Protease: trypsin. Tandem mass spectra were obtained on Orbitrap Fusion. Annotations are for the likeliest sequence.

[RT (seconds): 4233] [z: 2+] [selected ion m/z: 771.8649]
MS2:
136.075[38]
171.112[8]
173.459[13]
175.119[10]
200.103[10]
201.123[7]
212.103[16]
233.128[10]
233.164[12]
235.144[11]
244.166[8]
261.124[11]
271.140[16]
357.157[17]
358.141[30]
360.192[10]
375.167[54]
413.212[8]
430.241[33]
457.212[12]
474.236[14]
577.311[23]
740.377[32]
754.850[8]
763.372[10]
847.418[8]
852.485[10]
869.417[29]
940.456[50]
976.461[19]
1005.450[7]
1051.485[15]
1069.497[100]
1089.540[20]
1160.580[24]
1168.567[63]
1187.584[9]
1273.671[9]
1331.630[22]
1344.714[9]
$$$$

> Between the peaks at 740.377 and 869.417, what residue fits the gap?
The residue matching the gap of 129.040 is glutamate (E), residue mass 129.043.

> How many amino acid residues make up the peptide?
The peptide is 13 residues long.

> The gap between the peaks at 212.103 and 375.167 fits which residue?
The interval measures 163.064 and matches tyrosine (Y), residue mass 163.063.

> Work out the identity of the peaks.
136.075 = Imm-Y; 175.119 = y1; 212.103 = b2; 233.128 = PY-CO internal; 261.124 = PY internal; 357.157 = b3-H2O; 358.141 = b3-NH3; 360.192 = PYV internal; 375.167 = b3; 413.212 = y4-NH3; 430.241 = y4; 457.212 = b4-NH3; 474.236 = b4; 577.311 = y5; 740.377 = y6; 869.417 = y7; 940.456 = y8; 1051.485 = y9-H2O; 1069.497 = y9; 1168.567 = y10; 1331.630 = y11

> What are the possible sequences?
NPYVEAEYFPTGR
Match confidence: high

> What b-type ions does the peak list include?
b2, b3 and b4.

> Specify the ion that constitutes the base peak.
At m/z 1069.497: y9, corresponding to the last 9 residues (EAEYFPTGR), charge 1+.